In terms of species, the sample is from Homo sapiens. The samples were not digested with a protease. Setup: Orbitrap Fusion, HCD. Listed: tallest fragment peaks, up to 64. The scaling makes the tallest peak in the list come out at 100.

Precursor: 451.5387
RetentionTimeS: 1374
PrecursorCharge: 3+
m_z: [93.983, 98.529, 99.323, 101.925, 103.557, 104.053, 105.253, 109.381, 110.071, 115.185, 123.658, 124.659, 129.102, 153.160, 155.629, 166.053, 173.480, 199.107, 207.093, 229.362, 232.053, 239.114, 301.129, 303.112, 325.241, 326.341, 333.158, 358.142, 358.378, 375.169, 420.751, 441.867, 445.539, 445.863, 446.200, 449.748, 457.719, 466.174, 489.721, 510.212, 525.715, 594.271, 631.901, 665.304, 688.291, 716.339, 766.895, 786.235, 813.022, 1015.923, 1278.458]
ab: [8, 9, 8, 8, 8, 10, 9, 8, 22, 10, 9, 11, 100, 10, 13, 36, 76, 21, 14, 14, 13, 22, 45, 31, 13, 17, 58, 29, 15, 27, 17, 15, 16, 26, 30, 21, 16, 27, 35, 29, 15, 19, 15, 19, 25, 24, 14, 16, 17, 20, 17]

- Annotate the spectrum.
  166.053: y1 +M(ox)
303.112: y2 +H
466.174: y3 +Y
594.271: y4 +K
665.304: y5 +A
333.158: y5++
489.721: y8++ +PTD
375.169: b3 +KMD
688.291: b6 +PTD
239.114: y2-CH4SO
716.339: y6-CH4SO
457.719: y8-CH4SO++
358.142: b3-NH3
445.539: parent-H2O+++
445.863: parent-NH3+++
104.053: imm(M)
110.071: imm(H)
446.200: parent-NH3+++ 13C

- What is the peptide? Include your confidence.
  KMDPTDAKYHM(ox)
Certainty: 0.99

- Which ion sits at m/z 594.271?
  The signal at m/z 594.271 corresponds to y4, namely the last 4 residues (KYHM), charge 1+.

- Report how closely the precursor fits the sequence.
  Referenced to the computed m/z of 451.5373, the error is +3.1 ppm.

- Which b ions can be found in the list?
  b3 and b6.